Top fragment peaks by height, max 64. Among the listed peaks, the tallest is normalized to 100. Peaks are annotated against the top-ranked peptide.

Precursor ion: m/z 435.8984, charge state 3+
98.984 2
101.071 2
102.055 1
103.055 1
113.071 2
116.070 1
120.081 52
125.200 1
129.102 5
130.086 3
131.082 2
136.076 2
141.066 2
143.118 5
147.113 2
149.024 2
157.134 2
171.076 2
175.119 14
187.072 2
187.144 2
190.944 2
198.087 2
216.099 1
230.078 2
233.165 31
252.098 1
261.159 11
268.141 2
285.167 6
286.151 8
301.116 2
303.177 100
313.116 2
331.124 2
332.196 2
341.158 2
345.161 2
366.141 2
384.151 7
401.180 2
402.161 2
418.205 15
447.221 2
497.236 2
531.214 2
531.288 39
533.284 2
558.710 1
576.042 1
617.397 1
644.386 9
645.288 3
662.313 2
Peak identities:
y1 +R	175.119
y2 +Q	303.177
y3 +D	418.205
y4 +I	531.288
b2 +FI	261.159
b3 +A	332.196
b4 +D	447.221
b6 +NT	662.313
y2-H2O	285.167
y2-NH3	286.151
y3-NH3	401.180
b6-NH3	645.288
a2	233.165
int AD	187.072
int NT-H2O	198.087
int NT	216.099
int DN	230.078
int ADN	301.116
int DNT-H2O	313.116
int DNT	331.124
int ADNT	402.161
Imm-Q	101.071
Imm-F	120.081
Matches:
  FIADNTLIDQR - 99%
Formula: C57H92N16O19; Monoisotopic mass: 1304.6725 Da; Intensity explained: 81%; Organism: Helicobacter pylori; Order not fixed by the main ion series: F1-I2, N5-T6

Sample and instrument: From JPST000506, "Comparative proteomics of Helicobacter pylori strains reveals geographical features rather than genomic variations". Conditions of this sample: organism: Helicobacter pylori. The protease used was trypsin.